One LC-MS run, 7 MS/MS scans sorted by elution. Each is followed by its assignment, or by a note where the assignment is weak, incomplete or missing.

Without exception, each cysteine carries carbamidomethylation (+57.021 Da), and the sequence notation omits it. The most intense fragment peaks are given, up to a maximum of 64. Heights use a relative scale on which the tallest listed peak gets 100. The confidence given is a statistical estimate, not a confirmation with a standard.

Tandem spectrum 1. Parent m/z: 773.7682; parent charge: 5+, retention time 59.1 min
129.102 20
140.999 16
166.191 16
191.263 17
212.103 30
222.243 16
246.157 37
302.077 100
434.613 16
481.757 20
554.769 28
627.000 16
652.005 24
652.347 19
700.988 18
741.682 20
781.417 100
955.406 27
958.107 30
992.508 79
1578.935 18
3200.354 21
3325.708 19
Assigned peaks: 246.157 y2+ +AR, 554.769 y9++, 955.406 y16++, 781.417 b7+, 992.508 b9+ +PN, 652.005 b18+++, 212.103 PN internal
Top candidate: LRPGEIDPNPEAKPARPDPVDMDEDEKEM(ox)LSEAR via the M+2 peak
Match probability: 45%
Close rivals: LRPGEIDPNPEAKPARPDPVDM(ox)DEDEKEMLSEAR via the M+2 peak [10%]
Measured neutral mass: 3863.805 Da (M+2 peak)

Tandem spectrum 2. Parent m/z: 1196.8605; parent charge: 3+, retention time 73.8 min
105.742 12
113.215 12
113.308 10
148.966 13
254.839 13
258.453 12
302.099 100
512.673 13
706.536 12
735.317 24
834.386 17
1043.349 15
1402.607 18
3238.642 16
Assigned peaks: 735.317 y6+, 834.386 y7+ +V, 1402.607 b11+
Top candidate: FHDQPYCNNLLTQM(ox)QPSNTDSMLVEENSEK via the M+3 peak
Match probability: 35%
Close rivals: FHDQPYCNNLLTQMQPSNTDSM(ox)LVEENSEK via the M+3 peak [20%]
Measured neutral mass: 3587.560 Da (M+3 peak)

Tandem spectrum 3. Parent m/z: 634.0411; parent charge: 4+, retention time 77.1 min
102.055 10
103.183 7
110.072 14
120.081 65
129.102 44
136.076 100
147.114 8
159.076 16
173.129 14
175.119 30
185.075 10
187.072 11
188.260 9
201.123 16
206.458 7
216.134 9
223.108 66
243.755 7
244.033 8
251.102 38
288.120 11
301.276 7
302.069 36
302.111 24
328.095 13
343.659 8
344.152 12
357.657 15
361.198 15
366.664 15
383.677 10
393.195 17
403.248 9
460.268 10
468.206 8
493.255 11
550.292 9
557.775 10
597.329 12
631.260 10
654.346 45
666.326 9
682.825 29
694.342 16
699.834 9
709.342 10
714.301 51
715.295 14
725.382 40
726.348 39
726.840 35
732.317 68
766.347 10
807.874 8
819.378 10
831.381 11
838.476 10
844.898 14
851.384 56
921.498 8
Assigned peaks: 175.119 y1+ +R, 361.198 y2+ +W, 460.268 y3+ +V, 597.329 y4+ +H, 654.346 y5+ +G, 725.382 y6+ +A, 838.476 y7+ +L, 493.255 y8++ +M(ox), 557.775 y9++ +E, 682.825 y11++ +SY, 726.348 y12++ +S, 807.874 y13++ +Y, 851.384 y14++ +S, 216.134 b2+ +SK, 631.260 b6+, 732.317 b7+ +T, 366.664 b7++, 831.381 b8+ +V, 694.342 y12-CH4SO++, 714.301 b7-H2O+, 715.295 b7-NH3+, 357.657 b7-H2O++, 173.129 TV-CO internal, 201.123 TV internal, 223.108 SY-CO internal, 251.102 SY internal, 102.055 immonium E, 110.072 immonium H, 136.076 immonium Y
Top candidate: SKEDGNTVSYSSYEM(ox)LAGHVWR via the M+1 peak
Match probability: 99%
Close rivals: n/a
Monoisotopic mass: 2531.1387 Da
Backbone bonds with an ion: 16 of 21
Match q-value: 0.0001
Measured neutral mass: 2532.135 Da (M+1 peak)

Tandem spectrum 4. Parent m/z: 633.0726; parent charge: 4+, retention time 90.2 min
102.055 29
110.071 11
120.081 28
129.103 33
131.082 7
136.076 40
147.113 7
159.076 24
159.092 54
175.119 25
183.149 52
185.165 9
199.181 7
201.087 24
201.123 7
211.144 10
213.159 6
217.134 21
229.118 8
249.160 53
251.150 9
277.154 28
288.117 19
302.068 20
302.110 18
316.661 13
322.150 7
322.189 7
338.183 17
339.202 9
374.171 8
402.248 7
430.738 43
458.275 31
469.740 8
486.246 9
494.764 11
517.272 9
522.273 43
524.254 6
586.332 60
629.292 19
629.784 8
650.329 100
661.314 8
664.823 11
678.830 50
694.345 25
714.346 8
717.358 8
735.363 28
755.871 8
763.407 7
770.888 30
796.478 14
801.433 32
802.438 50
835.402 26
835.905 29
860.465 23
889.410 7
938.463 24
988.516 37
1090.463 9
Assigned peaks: 175.119 y1+ +R, 322.150 y2+ +M(ox), 522.273 y4+ +TV, 650.329 y5+ +Q, 763.407 y6+ +I, 860.465 y7+ +P, 430.738 y7++, 938.463 b8+, 469.740 b8++, 629.292 b10++ +W(kyn)E, 678.830 b11++ +V, 735.363 b12++ +L, 770.888 b13++ +A, 835.402 b14++ +E, 458.275 y4-CH4SO+, 586.332 y5-CH4SO+, 316.661 y5-H2O++, 486.246 y8-H2O++, 339.202 b3-H2O+, 102.055 immonium E, 110.071 immonium H, 159.092 immonium W, 835.905 b14++ 13C
Top candidate: LKDDLDHTW(kyn)EVLAEPIQTVM(ox)R
Match probability: 85%
Close rivals: n/a
Monoisotopic mass: 2528.2581 Da
Backbone bonds with an ion: 11 of 20
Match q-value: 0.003
Measured neutral mass: 2528.261 Da

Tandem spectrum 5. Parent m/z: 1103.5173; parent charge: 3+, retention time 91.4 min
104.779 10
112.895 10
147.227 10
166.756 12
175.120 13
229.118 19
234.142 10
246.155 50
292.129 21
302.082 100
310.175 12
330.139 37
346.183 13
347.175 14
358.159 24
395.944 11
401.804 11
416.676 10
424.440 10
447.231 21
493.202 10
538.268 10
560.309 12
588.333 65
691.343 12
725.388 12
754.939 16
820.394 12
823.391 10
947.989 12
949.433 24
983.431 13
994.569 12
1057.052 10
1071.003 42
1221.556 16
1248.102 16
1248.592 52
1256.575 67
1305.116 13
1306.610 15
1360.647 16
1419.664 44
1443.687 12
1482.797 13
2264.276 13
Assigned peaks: 234.142 y2+ +SK, 588.333 y6+, 725.388 y7+ +H, 994.569 y10+ +GVL, 1248.102 y22++, 1305.116 y23++ +N, 292.129 b3+ +FGS, 1360.647 y24-NH3++
Top candidate: FGSMFQNPDFQIDKDSYEYGVLHPVASSK via the M+2 peak
Match probability: 75%
Close rivals: FGSMFQ(deam)NPDFQIDKDSYEYGVLHPVASSK via the M+1 peak [10%]
Measured neutral mass: 3307.530 Da (M+2 peak)

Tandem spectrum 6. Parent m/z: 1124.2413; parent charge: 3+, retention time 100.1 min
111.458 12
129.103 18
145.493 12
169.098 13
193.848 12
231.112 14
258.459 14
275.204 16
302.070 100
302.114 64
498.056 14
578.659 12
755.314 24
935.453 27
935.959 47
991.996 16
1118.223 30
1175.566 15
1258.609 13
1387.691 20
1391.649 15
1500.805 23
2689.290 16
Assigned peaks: 275.204 y2+ +KK, 935.453 y17++, 991.996 y18++ +L, 1175.566 b10+, 1387.691 b12+ +VI, 1500.805 b13+ +L, 129.103 y1-H2O+, 1118.223 prec-NH3+++, 935.959 y17++ 13C
Top candidate: QFDVVEKDDVVILPAFGAGVDEM(ox)YVLNDKK via the M+1 peak
Match probability: 60%
Close rivals: n/a
Measured neutral mass: 3369.702 Da (M+1 peak)

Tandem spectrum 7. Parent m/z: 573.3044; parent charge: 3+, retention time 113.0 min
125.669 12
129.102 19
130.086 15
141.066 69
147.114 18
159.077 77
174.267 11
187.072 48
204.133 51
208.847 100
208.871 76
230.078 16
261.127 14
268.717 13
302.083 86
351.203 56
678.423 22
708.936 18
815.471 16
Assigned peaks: 147.114 y1+ +K, 204.133 y2+ +G, 351.203 y3+ +F, 678.423 y6+ +TIL, 815.471 y7+ +H, 187.072 b2+ +AD, 129.102 y1-H2O+, 130.086 y1-NH3+, 159.077 a2+, 230.078 DN internal, 261.127 LM(ox) internal
Top candidate: ADDNLM(ox)LLHTILFGK via the M+1 peak
Match probability: 90%
Close rivals: n/a
Monoisotopic mass: 1715.8916 Da
Backbone bonds with an ion: 6 of 14
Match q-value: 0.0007
Measured neutral mass: 1716.891 Da (M+1 peak)

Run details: The biological material was derived from Arabidopsis thaliana. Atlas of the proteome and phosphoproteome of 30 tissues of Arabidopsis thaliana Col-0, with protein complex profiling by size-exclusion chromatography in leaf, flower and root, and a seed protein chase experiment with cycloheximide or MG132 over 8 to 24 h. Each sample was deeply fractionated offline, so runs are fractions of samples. Experimental condition: strain: Columbia-0; genotype: wild type. Digestion: trypsin. Tandem mass spectra were obtained on Q Exactive HF by means of HCD fragmentation.